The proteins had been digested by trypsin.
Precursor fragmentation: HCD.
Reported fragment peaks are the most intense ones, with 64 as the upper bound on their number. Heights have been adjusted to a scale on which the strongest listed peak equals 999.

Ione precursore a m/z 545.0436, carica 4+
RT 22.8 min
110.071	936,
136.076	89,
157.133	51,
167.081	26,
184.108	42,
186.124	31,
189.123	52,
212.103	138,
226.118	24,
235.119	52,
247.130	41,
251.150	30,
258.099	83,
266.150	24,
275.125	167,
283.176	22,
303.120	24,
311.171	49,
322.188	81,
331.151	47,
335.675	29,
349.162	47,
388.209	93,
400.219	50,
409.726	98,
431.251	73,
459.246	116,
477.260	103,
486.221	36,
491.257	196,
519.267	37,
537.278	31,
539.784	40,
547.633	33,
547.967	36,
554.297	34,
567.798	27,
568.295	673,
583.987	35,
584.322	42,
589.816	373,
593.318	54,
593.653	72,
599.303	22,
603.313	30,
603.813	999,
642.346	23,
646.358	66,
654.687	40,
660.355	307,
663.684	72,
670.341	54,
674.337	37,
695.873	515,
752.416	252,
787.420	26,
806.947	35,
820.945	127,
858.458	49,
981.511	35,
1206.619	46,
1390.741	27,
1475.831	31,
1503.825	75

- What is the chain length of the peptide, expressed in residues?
  Residues: 17.

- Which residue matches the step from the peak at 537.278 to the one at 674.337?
  It works out to 137.059, which fits histidine (H) (residue mass 137.059).

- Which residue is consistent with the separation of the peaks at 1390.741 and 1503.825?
  The two peaks differ by 113.084; this matches leucine or isoleucine (L/I), residue mass 113.084.

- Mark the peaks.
  110.071 (H immonium), 136.076 (Y immonium), 184.108 (int(PN-CO)), 189.123 (y2), 212.103 (int(PN)), 226.118 (int(PGA)), 235.119 (int(HP)), 247.130 (int(HH-CO)), 251.150 (int(IH)), 275.125 (int(HH)), 311.171 (int(PNV)), 322.188 (int(AIH)), 349.162 (int(HPN)), 388.209 (int(IHH)), 400.219 (y4), 409.726 (b4++), 459.246 (int(AIHH)), 486.221 (int(HHPN)), 491.257 (b5++), 537.278 (y5), 539.784 (b6++), 547.633 (b12+++), 547.967 (b12+++ 13C), 568.295 (b7++), 593.318 (b13+++), 593.653 (b13+++ 13C), 603.813 (b8++), 660.355 (b9++), 663.684 (b15+++), 674.337 (y6), 695.873 (b10++), 752.416 (b11++), 787.420 (y7), 820.945 (b12++), 858.458 (y8), 981.511 (b5), 1206.619 (b8), 1390.741 (b10), 1475.831 (a11), 1503.825 (b11)

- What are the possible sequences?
  (tmtpro)-RDQNYPGAIAIHHPNVA, probability 99%

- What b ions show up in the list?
  b4, b5, b6, b7, b8, b9, b10, b11, b12, b13 and b15.

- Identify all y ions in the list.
  y2, y4, y5, y6, y7 and y8.